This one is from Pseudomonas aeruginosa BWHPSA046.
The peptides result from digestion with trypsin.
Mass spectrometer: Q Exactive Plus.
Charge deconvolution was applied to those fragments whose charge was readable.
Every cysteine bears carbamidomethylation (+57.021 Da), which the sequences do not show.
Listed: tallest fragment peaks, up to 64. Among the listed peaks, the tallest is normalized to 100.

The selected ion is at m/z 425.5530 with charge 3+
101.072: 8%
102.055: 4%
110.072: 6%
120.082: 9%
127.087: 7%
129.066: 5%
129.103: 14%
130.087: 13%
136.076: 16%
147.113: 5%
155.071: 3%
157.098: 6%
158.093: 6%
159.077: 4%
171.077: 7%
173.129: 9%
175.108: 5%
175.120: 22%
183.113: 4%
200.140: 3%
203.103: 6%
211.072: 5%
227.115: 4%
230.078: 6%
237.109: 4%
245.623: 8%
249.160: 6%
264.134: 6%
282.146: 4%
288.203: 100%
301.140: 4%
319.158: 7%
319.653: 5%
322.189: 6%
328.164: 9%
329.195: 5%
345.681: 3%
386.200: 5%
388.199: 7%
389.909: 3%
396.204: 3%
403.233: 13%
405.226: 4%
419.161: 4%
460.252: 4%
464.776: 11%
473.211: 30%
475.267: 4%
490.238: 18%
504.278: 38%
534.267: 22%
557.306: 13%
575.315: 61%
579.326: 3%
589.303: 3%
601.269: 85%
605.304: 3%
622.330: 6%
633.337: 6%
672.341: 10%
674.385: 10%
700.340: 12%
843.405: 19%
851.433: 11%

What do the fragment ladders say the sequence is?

Since the precursor at m/z 425.5530 has charge 3+, its neutral mass is 1273.637 Da.

y series, C-terminal end first, starting from the mass of water plus a proton (19.018):
y1 175.120: +156.102 = R
y2 288.203: +113.083 = L/I
y3 403.233: +115.030 = D
y4 504.278: +101.045 = T
y5 575.315: +71.037 = A
y6 674.385: +99.070 = V
MH+ - last y ion: 600.26 = an unassigned stretch

The b ions, taken from the N-terminus, build up from a proton (1.007):
b ion 473.211: +472.204 = an unassigned stretch
b ion 601.269: +128.058 = Q
b ion 700.340: +99.071 = V

These steps get as far as {472.204}QVATDLR, leaving the gaps open. Each L may be isoleucine.

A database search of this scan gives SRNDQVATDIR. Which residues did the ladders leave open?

472.204 Da is SRND, whose residues add up to 472.203.
Total: 1273.637 Da calculated, 1273.637 Da from the precursor.

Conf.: 0.99
Annotated peaks: 101.072 -> immonium Q, 158.093 -> y_1-NH3, 175.120 -> y_1, 227.115 -> b_2-NH3, 230.078 -> internal ND, 237.109 -> b_4++, 288.203 -> y_2, 301.140 -> b_5++, 386.200 -> y_3-NH3, 403.233 -> y_3, 473.211 -> b_4, 504.278 -> y_4, 557.306 -> y_5-H2O, 575.315 -> y_5, 601.269 -> b_5, 672.341 -> a_6, 674.385 -> y_6, 700.340 -> b_6